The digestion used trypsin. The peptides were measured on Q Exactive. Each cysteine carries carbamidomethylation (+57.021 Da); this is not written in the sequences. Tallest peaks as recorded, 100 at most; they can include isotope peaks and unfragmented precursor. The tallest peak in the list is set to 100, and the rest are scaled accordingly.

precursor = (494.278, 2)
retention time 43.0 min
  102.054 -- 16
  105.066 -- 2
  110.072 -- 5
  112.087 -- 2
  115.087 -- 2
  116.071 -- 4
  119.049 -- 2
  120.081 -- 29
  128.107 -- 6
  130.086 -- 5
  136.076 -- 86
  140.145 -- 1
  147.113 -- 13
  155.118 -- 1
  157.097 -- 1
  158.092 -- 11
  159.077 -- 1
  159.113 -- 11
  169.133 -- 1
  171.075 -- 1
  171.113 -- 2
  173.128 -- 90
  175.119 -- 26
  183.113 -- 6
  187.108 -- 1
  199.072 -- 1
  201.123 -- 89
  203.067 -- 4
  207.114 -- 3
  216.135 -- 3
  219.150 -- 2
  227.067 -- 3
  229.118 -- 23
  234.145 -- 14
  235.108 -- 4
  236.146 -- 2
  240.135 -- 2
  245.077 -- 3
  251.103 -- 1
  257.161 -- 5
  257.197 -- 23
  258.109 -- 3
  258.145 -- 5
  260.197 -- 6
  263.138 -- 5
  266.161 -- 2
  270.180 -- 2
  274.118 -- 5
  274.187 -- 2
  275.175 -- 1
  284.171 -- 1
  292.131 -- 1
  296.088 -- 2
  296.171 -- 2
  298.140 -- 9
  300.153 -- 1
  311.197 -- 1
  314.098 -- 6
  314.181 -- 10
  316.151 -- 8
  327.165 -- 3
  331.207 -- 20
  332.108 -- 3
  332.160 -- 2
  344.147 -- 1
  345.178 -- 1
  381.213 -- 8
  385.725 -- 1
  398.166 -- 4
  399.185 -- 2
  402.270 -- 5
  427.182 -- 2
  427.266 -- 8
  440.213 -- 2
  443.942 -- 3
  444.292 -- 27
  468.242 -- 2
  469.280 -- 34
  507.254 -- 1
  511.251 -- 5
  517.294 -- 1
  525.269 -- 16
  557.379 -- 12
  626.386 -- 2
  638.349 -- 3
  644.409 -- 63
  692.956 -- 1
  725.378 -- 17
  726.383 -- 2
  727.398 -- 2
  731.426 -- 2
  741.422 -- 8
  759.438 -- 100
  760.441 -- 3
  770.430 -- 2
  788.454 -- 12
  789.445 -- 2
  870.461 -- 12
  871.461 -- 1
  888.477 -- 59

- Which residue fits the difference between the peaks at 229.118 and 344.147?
  The difference is 115.029, which corresponds to aspartate (D), residue mass 115.027.

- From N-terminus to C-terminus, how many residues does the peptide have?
  9 residues.

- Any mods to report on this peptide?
  No, none to report.

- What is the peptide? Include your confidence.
  VEDSLLGVR (prob. 0.99)

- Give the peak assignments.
  102.05,immonium E
112.09,immonium R-NH3
157.10,internal-GV
158.09,y1-NH3
171.11,internal-LG
175.12,y1
201.12,a2
203.07,internal-DS
227.07,internal-ED-H2O
229.12,b2
245.08,internal-ED
257.16,y2-NH3
270.18,internal-LGV
274.19,y2
314.10,internal-EDS-H2O
314.18,y3-NH3
316.15,a3
331.21,y3
332.11,internal-EDS
344.15,b3
427.27,y4-NH3
444.29,y4
557.38,y5
644.41,y6
741.42,y7-H2O
759.44,y7
760.44,y7 iso1
870.46,y8-H2O
871.46,y8-H2O iso1
888.48,y8
Looks chimeric with: VYSIGSFSK/2 at m/z 494.26, with y1 147.11, y2 234.15, b2 263.14, y3 381.21, y4 468.24, y5 525.27, y6 638.35, y7 725.38